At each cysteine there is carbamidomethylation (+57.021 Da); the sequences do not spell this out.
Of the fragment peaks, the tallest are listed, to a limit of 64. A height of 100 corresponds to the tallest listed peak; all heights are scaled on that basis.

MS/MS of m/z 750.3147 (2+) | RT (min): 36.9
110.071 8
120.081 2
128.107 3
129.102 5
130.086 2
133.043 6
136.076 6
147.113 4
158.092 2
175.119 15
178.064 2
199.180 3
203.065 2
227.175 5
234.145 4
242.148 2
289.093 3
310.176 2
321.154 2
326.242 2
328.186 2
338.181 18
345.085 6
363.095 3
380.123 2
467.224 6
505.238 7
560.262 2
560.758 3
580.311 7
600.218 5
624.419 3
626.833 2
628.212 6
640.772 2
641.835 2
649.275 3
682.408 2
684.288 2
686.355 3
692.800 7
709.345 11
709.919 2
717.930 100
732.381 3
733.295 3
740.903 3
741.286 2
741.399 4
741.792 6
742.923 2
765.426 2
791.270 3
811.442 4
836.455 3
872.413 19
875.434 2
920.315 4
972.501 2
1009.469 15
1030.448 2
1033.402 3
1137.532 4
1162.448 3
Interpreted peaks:
m/z 110.071: H immonium
m/z 133.043: C(cam) immonium
m/z 136.076: Y immonium
m/z 158.092: y1-17
m/z 175.119: y1
m/z 203.065: b2
m/z 289.093: internal CQ
m/z 321.154: y2-17
m/z 338.181: y2
m/z 345.085: b3-18
m/z 363.095: b3
m/z 467.224: y3
m/z 505.238: y7^2
m/z 560.262: y8-18^2
m/z 560.758: y8-17^2
m/z 580.311: y4
m/z 600.218: a5
m/z 628.212: b5
m/z 640.772: y9-17^2
m/z 649.275: y9^2
m/z 684.288: y10-17^2
m/z 692.800: y10^2
m/z 709.345: y5
m/z 741.792: precursor-17^2
m/z 791.270: b6
m/z 872.413: y6
m/z 920.315: b7
m/z 1009.469: y7
m/z 1033.402: b8
m/z 1137.532: y8
m/z 1162.448: b9
Top candidate: DSCQHYEIEYR, 99%
Mods: only the fixed ones
Chemical formula: C63H90N18O23S
Monoisotopic mass: 1498.6147 Da
Precursor error: +0.1 ppm
Explained intensity: 51%
Bonds covered: 10 of 10
Source protein: BAR/IMD domain-containing adapter protein 2-like 2 (Baiap2l2, Q80Y61)
Location: 117-127
Taxon: Mus musculus

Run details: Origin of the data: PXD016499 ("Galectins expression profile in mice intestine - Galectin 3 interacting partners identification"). Sample: Mus musculus. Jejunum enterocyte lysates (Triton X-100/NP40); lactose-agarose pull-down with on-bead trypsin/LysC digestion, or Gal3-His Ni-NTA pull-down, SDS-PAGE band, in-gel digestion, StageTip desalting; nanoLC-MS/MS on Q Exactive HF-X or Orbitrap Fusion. Recorded for this sample: strain: C57BL/6; material: jejunum enterocytes. Digestion protease: trypsin. The data were collected using HCD fragmentation.